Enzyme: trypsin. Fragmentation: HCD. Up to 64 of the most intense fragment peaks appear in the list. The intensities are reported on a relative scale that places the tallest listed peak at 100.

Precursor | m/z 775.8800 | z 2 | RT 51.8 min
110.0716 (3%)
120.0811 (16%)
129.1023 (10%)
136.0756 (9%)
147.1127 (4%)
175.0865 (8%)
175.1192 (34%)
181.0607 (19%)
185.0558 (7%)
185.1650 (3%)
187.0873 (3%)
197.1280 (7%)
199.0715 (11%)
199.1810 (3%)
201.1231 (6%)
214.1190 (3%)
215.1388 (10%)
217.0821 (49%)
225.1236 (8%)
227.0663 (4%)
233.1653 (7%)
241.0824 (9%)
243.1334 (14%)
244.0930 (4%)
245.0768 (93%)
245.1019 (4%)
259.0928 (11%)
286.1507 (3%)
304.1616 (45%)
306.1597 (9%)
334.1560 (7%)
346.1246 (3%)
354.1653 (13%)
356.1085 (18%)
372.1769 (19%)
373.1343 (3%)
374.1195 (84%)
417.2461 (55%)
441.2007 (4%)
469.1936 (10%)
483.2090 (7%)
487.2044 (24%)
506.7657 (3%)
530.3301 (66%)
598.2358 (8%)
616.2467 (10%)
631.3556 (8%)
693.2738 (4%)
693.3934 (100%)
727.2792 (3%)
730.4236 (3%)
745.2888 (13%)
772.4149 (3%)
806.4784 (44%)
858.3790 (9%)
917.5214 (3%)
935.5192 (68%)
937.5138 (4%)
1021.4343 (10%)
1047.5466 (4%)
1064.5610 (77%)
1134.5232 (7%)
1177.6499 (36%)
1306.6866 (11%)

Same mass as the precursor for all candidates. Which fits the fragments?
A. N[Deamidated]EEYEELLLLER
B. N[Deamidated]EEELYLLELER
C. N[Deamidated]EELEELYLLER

C, peptide N[Deamidated]EELEELYLLER. Ion types: b and y; matched: 10 for A, 10 for B and 18 for C.

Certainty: firm, 99%
Peak assignments: 175.1192 [y1], 304.1616 [y2], 417.2461 [y3], 530.3301 [y4], 693.3934 [y5], 806.4784 [y6], 935.5192 [y7], 1064.5610 [y8], 1177.6499 [y9], 1306.6866 [y10], 245.0768 [b2], 374.1195 [b3], 487.2044 [b4], 616.2467 [b5], 745.2888 [b6], 858.3790 [b7], 1021.4343 [b8], 1134.5232 [b9], 286.1507 [y2-H2O], 227.0663 [b2-H2O], 356.1085 [b3-H2O], 469.1936 [b4-H2O], 598.2358 [b5-H2O], 727.2792 [b6-H2O], 217.0821 [a2], 346.1246 [a3], 215.1388 [int EL-CO], 225.1236 [int EL-H2O], 241.0824 [int EE-H2O], 243.1334 [int EL], 259.0928 [int EE], 354.1653 [int EEL-H2O], 372.1769 [int EEL], 136.0756 [imm. Y]